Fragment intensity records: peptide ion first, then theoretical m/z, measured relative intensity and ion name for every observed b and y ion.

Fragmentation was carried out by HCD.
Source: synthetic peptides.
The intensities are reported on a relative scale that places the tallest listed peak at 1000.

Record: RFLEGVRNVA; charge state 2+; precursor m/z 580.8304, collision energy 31
  [189.123,140] <y2>
  [417.261,130] <b3>
  [429.751,870] <b7^2>
  [486.772,840] <b8^2>
  [536.307,550] <b9^2>
  [546.303,710] <b4>
  [603.325,340] <b5>
  [615.357,610] <y6>
  [702.393,790] <b6>
  [744.400,310] <y7>
  [857.484,590] <y8>
  [858.494,180] <b7>
  [1004.552,1000] <y9>

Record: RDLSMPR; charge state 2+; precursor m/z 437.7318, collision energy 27
  [175.119,400] <y1>
  [272.135,230] <b2>
  [272.172,120] <y2>
  [385.219,50] <b3>
  [403.212,30] <y3>
  [472.251,170] <b4>
  [490.244,160] <y4>
  [603.292,1000] <b5>
  [700.345,160] <b6>
  [718.355,620] <y6>

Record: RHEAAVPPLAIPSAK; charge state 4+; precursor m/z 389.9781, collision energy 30
  [147.113,90] <y1>
  [201.621,100] <y4^2>
  [212.109,10] <b3^2>
  [218.150,160] <y2>
  [247.627,60] <b4^2>
  [254.473,10] <b7^3>
  [283.146,230] <b5^2>
  [294.167,10] <b2>
  [305.182,180] <y3>
  [332.680,770] <b6^2>
  [381.206,590] <b7^2>
  [402.235,1000] <y4>
  [423.210,10] <b3>
  [429.733,80] <b8^2>
  [447.276,80] <y9^2>
  [494.247,40] <b4>
  [515.319,80] <y5>
  [565.284,440] <b5>
  [586.356,200] <y6>
  [664.353,1000] <b6>
  [699.440,30] <y7>
  [971.542,20] <b9>
  [1042.579,10] <b10>

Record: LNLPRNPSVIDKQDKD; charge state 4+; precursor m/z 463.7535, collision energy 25
  [134.045,100] <y1>
  [228.134,480] <b2>
  [253.116,20] <y4^2>
  [262.140,50] <y2>
  [317.164,50] <y5^2>
  [341.218,60] <b3>
  [374.677,40] <y6^2>
  [377.167,20] <y3>
  [382.200,130] <y10^3>
  [431.219,120] <y7^2>
  [446.754,10] <b8^2>
  [472.248,40] <y12^3>
  [480.753,90] <y8^2>
  [504.599,1000] <y13^3>
  [524.269,40] <y9^2>
  [542.293,970] <y14^3>
  [572.796,80] <y10^2>
  [580.308,960] <y15^3>
  [629.817,20] <y11^2>
  [633.320,50] <y5>
  [708.415,30] <b6>
  [748.347,120] <y6>
  [756.394,250] <y13^2>
  [861.431,100] <y7>
  [960.500,30] <y8>
  [991.568,10] <b9>

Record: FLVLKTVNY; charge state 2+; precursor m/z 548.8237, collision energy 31
  [182.081,210] <y1>
  [261.160,1000] <b2>
  [296.124,180] <y2>
  [360.228,200] <b3>
  [473.312,40] <b4>
  [496.240,60] <y4>
  [624.335,360] <y5>
  [702.455,50] <b6>
  [737.419,530] <y6>
  [801.523,30] <b7>
  [836.488,750] <y7>
  [915.566,50] <b8>
  [949.572,90] <y8>